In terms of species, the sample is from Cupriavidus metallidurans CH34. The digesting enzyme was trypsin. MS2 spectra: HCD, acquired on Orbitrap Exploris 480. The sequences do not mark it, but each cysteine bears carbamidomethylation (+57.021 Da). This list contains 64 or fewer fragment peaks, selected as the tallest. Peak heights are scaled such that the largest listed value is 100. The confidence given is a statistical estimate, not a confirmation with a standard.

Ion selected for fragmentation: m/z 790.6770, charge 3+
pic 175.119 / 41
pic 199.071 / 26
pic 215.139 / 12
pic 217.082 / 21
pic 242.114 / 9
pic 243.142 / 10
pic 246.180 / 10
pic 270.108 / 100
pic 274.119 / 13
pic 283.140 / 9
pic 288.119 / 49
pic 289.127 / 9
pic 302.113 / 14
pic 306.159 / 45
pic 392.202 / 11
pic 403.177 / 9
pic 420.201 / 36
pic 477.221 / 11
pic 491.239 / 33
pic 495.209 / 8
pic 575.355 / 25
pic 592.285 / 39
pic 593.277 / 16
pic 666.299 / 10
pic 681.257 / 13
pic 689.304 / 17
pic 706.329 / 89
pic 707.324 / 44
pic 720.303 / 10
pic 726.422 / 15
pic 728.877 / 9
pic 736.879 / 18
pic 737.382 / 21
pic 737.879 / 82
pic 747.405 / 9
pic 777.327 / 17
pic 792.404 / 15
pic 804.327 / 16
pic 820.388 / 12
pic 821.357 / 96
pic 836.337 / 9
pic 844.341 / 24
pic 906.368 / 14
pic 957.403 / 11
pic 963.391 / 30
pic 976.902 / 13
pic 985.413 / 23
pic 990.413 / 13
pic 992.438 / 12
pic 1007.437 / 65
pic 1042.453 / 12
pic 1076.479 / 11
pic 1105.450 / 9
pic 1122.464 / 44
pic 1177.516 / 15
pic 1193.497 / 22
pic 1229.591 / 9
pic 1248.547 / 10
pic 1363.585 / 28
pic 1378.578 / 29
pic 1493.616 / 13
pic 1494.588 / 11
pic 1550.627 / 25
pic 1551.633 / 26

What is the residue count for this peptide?
22 residues in total.

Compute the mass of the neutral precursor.
2369.009 Da, which is the difference m/z − 1.00728 multiplied by 3.

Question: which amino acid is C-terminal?
That is arginine (R).

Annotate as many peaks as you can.
175.119 = y1 +R, 306.159 = y2 +M, 420.201 = y3 +N, 491.239 = y4 +A, 592.285 = y5 +T, 706.329 = y6 +N, 821.357 = y7 +D, 1007.437 = y8 +W, 1122.464 = y9 +D, 1193.497 = y10 +A, 1378.578 = y12 +GQ, 1493.616 = y13 +N[Deamidated], 1550.627 = y14 +G, 844.341 = y15^2 +H, 985.413 = y18^2 +GPQ, 288.119 = b3 +ASE, 820.388 = b8, 992.438 = b10 +GN[Deamidated], 1177.516 = b12 +GQ, 1248.547 = b13 +A, 1363.585 = b14 +D, 403.177 = y3-17, 689.304 = y6-17, 804.327 = y7-17, 990.413 = y8-17, 976.902 = y18-17^2, 270.108 = b3-18, 792.404 = a8, 199.071 = int SE-18, 217.082 = int SE, 274.119 = int DW-28, 283.140 = int GPQ, 302.113 = int DW, 1551.633 = y14 M+1

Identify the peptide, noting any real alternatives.
1. ASELGPQHGN[Deamidated]GQADWDNTANMR: confident

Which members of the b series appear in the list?
b3, b8, b10, b12, b13 and b14.

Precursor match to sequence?
Compared with the calculated m/z (790.6770), the error amounts to 0.0 ppm.

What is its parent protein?
oligopeptidase A (prlC, Q1LP49), residues 250 to 271.